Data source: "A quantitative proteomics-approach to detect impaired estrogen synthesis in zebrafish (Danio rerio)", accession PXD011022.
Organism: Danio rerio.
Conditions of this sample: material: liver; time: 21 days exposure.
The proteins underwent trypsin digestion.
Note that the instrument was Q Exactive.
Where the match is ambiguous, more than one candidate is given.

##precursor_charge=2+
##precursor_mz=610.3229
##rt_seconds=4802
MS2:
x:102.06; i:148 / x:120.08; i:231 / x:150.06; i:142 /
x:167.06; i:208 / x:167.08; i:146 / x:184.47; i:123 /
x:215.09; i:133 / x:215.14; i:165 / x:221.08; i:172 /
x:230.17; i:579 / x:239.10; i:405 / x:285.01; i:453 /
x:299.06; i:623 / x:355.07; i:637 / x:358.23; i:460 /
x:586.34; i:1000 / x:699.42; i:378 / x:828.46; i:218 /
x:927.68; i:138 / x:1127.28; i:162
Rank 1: [+229.1629]-QLDIELEM
Est. probability: 99%
Other candidates: none
PTMs: a TMT 6/10/11-plex tag on the N-terminus; Chemical formula: C50[13C]4H91N10[15N]O18S; Theoretical neutral mass: 1218.6369 Da; Error: -4.6 ppm; Intensity explained: 45%; Cleavages seen: 5 of 7; Protein match: Fumarylacetoacetase isoform X1 (fah, A0AC58FY41); Protein positions: 196-203; Protein's organism: Danio rerio; Residues whose order the peaks leave open: L2-D3, L6-E7
Assigned peaks:
Imm-E	102.06
y1+	150.06
intact tag	230.17
b1+	358.23
b3+	586.34
b4+	699.42
b5+	828.46